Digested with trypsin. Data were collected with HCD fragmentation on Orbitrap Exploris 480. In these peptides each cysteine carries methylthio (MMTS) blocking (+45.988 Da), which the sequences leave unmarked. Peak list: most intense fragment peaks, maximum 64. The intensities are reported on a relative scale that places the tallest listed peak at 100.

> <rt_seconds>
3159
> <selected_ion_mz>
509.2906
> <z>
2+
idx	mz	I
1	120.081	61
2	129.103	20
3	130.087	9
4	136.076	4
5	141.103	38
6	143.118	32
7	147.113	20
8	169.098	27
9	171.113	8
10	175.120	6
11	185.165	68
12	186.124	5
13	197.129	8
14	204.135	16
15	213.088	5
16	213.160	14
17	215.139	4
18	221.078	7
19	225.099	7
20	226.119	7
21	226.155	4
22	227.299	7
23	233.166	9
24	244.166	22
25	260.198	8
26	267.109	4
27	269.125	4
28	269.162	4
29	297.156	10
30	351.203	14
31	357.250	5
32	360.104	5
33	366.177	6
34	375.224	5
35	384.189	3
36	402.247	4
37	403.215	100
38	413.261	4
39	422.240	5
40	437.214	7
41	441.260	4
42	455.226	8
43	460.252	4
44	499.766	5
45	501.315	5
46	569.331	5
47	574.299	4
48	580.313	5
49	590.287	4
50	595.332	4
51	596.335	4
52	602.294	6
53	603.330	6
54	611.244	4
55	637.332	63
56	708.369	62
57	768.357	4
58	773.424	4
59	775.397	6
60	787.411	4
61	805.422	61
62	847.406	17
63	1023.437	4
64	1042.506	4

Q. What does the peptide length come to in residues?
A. Length: 11 residues.

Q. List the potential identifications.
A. VIPAGASAFGK
ID confidence: 0.99

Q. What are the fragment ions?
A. Imm-F (120.081); y1-H2O (129.103); y1-NH3 (130.087); int PA-CO (141.103); y1 (147.113); int PA (169.098); a2 (185.165); y2-H2O (186.124); y2 (204.135); b2 (213.160); int PAG (226.119); int PAGA (297.156); y3 (351.203); int PAGAS (384.189); y9(2+) (403.215); y4 (422.240); int PAGASA (455.226); y6 (580.313); y7 (637.332); y8 (708.369); y9-H2O (787.411); y9 (805.422)

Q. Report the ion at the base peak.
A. mz=403.215; ion=y9(2+); description=the last 9 residues (PAGASAFGK), charge 2+